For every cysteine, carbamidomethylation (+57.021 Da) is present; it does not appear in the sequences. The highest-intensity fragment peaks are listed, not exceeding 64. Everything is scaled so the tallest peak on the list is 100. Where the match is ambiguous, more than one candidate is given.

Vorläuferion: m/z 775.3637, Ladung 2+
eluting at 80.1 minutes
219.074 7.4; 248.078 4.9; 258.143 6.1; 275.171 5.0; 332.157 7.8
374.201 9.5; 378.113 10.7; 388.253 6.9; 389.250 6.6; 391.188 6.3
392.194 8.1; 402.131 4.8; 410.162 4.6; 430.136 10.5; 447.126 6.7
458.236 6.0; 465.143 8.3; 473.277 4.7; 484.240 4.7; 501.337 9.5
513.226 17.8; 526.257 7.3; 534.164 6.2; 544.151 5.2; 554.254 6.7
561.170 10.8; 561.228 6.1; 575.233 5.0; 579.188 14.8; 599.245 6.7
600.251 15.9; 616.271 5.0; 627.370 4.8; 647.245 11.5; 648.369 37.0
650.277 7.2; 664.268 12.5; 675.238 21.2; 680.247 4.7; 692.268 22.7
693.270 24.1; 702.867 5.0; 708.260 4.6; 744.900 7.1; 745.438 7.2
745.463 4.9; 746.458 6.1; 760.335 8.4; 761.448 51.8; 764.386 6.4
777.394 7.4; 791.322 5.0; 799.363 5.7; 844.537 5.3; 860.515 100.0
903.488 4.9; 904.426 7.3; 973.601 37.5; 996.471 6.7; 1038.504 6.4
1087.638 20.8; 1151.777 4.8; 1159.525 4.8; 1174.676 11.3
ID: NYLYPIWSPYAY, high
PTMs: none; Mass error: -10.4 ppm; Share of listed intensity explained: 10%; Bond coverage: 5 of 11; Observed mass: 1548.713 Da; Peptide ends: one end was not made by the enzyme
Fragment assignments:
219.074 7.4 (n/a); 248.078 4.9 (n/a); 258.143 6.1 (n/a); 275.171 5.0 (n/a); 332.157 7.8 (n/a)
374.201 9.5 (n/a); 378.113 10.7 (n/a); 388.253 6.9 (n/a); 389.250 6.6 (n/a); 391.188 6.3 (b3)
392.194 8.1 (n/a); 402.131 4.8 (n/a); 410.162 4.6 (n/a); 430.136 10.5 (n/a); 447.126 6.7 (n/a)
458.236 6.0 (n/a); 465.143 8.3 (n/a); 473.277 4.7 (n/a); 484.240 4.7 (n/a); 501.337 9.5 (n/a)
513.226 17.8 (y4); 526.257 7.3 (a4); 534.164 6.2 (n/a); 544.151 5.2 (n/a); 554.254 6.7 (b4)
561.170 10.8 (n/a); 561.228 6.1 (n/a); 575.233 5.0 (n/a); 579.188 14.8 (n/a); 599.245 6.7 (n/a)
600.251 15.9 (y5); 616.271 5.0 (n/a); 627.370 4.8 (n/a); 647.245 11.5 (n/a); 648.369 37.0 (n/a)
650.277 7.2 (n/a); 664.268 12.5 (n/a); 675.238 21.2 (n/a); 680.247 4.7 (n/a); 692.268 22.7 (n/a)
693.270 24.1 (n/a); 702.867 5.0 (n/a); 708.260 4.6 (n/a); 744.900 7.1 (n/a); 745.438 7.2 (n/a)
745.463 4.9 (n/a); 746.458 6.1 (n/a); 760.335 8.4 (n/a); 761.448 51.8 (n/a); 764.386 6.4 (b6)
777.394 7.4 (n/a); 791.322 5.0 (n/a); 799.363 5.7 (n/a); 844.537 5.3 (n/a); 860.515 100.0 (n/a)
903.488 4.9 (n/a); 904.426 7.3 (n/a); 973.601 37.5 (n/a); 996.471 6.7 (y8); 1038.504 6.4 (n/a)
1087.638 20.8 (n/a); 1151.777 4.8 (n/a); 1159.525 4.8 (y9); 1174.676 11.3 (n/a)

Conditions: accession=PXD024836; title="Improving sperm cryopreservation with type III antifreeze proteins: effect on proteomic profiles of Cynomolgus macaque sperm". Sample details: organism: Macaca fascicularis; material: sperm. Proteolysis: trypsin. Spectra were acquired on timsTOF Pro.